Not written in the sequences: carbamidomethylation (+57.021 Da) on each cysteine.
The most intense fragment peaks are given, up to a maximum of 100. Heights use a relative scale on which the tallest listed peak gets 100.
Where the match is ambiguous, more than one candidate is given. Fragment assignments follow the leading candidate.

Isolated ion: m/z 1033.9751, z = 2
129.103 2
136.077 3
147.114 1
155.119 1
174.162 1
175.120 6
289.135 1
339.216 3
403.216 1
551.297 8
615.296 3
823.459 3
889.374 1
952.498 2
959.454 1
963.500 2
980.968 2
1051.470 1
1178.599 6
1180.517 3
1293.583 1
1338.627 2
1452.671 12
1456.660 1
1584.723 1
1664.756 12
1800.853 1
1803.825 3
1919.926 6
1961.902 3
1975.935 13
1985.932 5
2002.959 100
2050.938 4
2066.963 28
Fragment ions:
y1 +R: 175.120
y6: 823.459
y7 +E: 952.498
y9 +PE: 1178.599
y10 +C: 1338.627
y11 +N: 1452.671
y13 +PD: 1664.756
y15 +VR: 1919.926
b3 +M(+15.99)VR: 403.216
b5 +PD: 615.296
b7 +NC: 889.374
y2-NH3: 289.135
y14-NH3: 1803.825
b3-CH4SO: 339.216
b5-CH4SO: 551.297
b9-CH4SO: 1051.470
b10-CH4SO: 1180.517
b12-CH4SO: 1456.660
b13-CH4SO: 1584.723
parent: 2066.963
immonium Y: 136.077
ID: M(+15.99)VRPDNCPEELYQLMR - confident, 99%
PTMs: oxidation on M1
Elemental formula: C86H139N25O28S3
Monoisotopic mass: 2065.9384 Da
Backbone bonds with an ion: 8 of 15
Observed mass: 2065.936 Da
Order taken from the database: V2-R3, P4-D5, P8-E9, L11-M15

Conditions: The sample was obtained from Homo sapiens. Conditions of this sample: strain: Jurkat clone E6-1; material: cells; medium: RPMI-1640 with 10% FBS. Enzyme: trypsin. Source instrument: Q Exactive. Multiply charged fragments may be listed at their singly charged m/z, since the data were charge-deconvoluted.